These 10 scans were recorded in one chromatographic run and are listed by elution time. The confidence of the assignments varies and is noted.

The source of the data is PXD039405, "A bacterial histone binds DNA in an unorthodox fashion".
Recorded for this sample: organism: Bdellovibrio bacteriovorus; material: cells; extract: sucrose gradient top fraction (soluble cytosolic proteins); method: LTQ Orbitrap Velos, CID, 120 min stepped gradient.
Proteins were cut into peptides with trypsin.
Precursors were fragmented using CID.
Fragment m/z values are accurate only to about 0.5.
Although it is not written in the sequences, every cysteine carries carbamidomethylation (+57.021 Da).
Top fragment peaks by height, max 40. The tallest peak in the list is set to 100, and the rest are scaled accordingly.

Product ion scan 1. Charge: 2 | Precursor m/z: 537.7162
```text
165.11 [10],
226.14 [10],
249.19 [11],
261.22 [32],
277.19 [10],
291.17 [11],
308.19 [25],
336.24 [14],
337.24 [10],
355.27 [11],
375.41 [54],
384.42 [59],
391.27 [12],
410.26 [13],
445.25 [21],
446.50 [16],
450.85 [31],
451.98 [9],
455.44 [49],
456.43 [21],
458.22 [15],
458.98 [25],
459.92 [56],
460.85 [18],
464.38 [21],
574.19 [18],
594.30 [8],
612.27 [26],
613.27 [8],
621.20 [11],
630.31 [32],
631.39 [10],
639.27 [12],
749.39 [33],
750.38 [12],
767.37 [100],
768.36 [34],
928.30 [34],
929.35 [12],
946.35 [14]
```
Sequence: FCHECGHK
Estimated confidence: 75%
Alternatives: nothing close
Ions assigned: y5 (630.31); y6 +H (767.37); y6++ (384.42); y7++ +C (464.38); b2 +FC (308.19); b3 +H (445.25); b4 +E (574.19); b7 +CGH (928.30); y5-H2O (612.27); b2-NH3 (291.17); y5 iso1 (631.39); y6 iso1 (768.36); b7 iso1 (929.35)

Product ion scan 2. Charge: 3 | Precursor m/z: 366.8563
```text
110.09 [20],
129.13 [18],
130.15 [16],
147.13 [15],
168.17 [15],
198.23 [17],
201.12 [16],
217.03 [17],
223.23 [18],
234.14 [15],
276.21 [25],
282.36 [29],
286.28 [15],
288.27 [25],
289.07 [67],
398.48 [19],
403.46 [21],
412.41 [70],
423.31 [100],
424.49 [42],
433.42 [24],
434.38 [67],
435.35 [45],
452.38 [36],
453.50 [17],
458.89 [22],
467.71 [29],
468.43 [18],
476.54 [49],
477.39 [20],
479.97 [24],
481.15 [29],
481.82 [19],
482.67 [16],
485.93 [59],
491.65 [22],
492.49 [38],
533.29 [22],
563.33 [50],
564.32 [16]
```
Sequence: REHLSAEEK
Estimated confidence: 75%
Alternatives: nothing close
Ions assigned: y1 +K (147.13); y2 +E (276.21); y5 +SAE (563.33); y5++ (282.36); b2 +RE (286.28); b3 +H (423.31); b7++ (412.41); a1 or y1-H2O (129.13); y4 or b8++ (476.54); imm H (110.09); y5 iso1 (564.32)

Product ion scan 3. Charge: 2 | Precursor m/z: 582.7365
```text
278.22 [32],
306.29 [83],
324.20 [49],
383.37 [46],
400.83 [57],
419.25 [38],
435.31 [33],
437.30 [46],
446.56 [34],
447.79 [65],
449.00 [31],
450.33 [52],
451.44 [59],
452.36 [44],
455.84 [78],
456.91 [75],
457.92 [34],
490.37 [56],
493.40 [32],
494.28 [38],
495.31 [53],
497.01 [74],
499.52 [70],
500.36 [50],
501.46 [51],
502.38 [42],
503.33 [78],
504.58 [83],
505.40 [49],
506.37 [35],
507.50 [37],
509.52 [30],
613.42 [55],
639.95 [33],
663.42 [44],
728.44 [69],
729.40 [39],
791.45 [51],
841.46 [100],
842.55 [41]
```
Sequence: no confident match

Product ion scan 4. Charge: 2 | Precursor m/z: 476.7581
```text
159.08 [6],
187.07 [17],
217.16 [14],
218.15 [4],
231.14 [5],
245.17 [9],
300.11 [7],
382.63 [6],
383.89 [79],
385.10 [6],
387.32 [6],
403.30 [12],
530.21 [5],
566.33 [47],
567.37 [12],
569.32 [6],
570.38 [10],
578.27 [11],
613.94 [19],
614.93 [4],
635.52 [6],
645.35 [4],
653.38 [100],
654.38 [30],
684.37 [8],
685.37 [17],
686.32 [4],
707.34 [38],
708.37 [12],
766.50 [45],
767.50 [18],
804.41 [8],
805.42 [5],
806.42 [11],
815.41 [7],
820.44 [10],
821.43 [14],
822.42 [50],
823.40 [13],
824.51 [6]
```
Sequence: EGLYSQKK
Estimated confidence: 90%
Alternatives: nothing close
Formula: C42H69N11O14; Precursor mass error: -0.9 ppm; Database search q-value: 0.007; From protein: HTH cro/C1-type domain-containing protein (B9G79_10245, A0A1Z3N8X2); Order not fixed by the main ion series: E1-G2, Y4-S5, Q6-K7
Ions assigned: y3 +QKK (403.30); y5 +YS (653.38); y6 +L (766.50); y6++ (383.89); b2 +EG (187.07); b3 +L (300.11); b7 (806.42); a2 (159.08); y5 iso1 (654.38); y6 iso1 (767.50)

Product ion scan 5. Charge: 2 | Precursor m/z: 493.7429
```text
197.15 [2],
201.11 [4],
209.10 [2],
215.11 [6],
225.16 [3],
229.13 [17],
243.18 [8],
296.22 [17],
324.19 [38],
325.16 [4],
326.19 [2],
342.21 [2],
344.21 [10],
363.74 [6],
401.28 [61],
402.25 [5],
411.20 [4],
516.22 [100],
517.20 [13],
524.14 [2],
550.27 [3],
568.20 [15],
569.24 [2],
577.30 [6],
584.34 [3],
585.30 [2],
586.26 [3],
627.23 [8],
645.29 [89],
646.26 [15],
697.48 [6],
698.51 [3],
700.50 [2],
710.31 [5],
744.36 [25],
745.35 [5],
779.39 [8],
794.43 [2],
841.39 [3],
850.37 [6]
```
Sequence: not identified

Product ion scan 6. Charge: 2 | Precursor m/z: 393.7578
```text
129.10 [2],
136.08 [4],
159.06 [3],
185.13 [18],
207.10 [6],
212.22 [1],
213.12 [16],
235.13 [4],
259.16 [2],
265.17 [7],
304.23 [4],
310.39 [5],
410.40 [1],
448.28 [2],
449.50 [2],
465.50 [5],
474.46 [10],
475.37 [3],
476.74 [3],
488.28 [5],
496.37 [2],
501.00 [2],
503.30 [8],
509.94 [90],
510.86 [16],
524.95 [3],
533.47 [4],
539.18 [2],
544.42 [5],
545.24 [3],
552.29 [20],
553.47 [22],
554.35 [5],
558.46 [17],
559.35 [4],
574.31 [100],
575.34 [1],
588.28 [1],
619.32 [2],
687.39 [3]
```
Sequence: VIAIVSGK
Estimated confidence: 65%
Alternatives: nothing close
Ions assigned: y5 (503.30); y6 +A (574.31); y7 +I (687.39); b2 +VI (213.12); b5 +AIV (496.37); a2 (185.13); y6 iso1 (575.34)

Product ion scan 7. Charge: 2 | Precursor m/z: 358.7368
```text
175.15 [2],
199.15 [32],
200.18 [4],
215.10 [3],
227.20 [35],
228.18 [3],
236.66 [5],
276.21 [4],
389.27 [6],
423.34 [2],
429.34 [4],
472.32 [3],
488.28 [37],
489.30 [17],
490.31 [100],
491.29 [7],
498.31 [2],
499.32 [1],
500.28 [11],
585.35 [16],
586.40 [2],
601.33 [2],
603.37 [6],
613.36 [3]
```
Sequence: LIGKSAK
Estimated confidence: 70%
Alternatives: nothing close
Ions assigned: y5 (490.31); y6 +I (603.37); b2 +LI (227.20); y5-H2O (472.32); y6-H2O (585.35); a2 (199.15); y5 iso1 (491.29)

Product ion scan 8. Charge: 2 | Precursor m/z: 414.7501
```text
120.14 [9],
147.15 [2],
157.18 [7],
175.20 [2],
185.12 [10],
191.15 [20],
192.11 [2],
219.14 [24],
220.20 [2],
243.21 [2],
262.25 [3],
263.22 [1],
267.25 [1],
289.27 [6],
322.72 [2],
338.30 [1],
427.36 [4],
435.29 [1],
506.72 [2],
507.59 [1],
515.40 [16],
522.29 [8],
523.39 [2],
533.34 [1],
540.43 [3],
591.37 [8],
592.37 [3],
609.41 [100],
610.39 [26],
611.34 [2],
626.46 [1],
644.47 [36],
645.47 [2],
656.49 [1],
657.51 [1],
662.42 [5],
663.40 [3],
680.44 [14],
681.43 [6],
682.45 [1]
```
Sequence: ALELLNR
Estimated confidence: 80%
Alternatives: nothing close
Ions assigned: y1 +R (175.20); y2 +N (289.27); y4 +LL (515.40); y5 +E (644.47); b2 +AL (185.12); b4 +EL (427.36); b5 +L (540.43); b5-H2O (522.29); b5-H2O iso1 (523.39); y5 iso1 (645.47)

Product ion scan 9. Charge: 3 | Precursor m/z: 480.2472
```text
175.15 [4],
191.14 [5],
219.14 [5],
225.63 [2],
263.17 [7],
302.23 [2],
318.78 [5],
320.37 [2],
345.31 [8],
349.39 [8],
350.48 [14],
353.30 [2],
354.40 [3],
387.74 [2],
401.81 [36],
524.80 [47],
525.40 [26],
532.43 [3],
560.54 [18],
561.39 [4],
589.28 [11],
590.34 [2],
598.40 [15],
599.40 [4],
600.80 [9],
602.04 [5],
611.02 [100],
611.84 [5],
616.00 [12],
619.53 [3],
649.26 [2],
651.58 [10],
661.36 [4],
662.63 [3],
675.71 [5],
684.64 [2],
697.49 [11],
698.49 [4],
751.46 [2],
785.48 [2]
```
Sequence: unknown

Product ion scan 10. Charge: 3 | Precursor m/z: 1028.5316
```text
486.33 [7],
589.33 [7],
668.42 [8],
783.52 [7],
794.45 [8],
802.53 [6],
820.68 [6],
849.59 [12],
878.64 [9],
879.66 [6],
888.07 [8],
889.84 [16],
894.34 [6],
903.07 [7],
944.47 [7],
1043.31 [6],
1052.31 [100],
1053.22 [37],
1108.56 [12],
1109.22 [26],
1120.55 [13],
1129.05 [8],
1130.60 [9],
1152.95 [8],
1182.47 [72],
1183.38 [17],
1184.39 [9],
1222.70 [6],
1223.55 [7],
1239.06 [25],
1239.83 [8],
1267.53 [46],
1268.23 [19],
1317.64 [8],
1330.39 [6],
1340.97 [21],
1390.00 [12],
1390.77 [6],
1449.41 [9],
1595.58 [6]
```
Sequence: none found